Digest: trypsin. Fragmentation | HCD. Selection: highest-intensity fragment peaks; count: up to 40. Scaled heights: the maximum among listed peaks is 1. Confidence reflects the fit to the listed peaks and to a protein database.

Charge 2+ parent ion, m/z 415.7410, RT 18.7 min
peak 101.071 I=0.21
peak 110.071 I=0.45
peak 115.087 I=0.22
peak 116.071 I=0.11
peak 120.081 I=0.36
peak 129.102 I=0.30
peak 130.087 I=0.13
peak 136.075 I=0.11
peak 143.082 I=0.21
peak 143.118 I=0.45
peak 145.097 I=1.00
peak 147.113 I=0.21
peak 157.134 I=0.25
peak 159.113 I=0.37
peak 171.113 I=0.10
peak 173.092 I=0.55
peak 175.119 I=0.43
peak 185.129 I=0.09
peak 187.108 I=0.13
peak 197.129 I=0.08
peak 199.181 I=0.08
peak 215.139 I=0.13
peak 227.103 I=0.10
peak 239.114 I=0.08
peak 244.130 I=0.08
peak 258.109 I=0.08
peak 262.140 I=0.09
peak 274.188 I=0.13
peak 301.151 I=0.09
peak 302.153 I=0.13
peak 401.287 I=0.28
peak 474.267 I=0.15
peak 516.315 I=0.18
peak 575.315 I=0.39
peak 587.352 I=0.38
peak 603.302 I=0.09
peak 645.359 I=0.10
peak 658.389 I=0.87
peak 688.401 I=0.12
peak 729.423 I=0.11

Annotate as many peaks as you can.
m/z 145.10: a2
m/z 658.39: y6
m/z 173.09: b2
m/z 175.12: y1
m/z 587.35: y5
m/z 401.29: y3
m/z 115.09: int(AA-CO)
m/z 143.08: int(AA)
m/z 516.32: y4
m/z 729.42: y7
m/z 258.11: int(AAD)
m/z 244.13: b3

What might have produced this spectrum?
TAAADILR (confidence 99%)

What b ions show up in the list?
b2 and b3.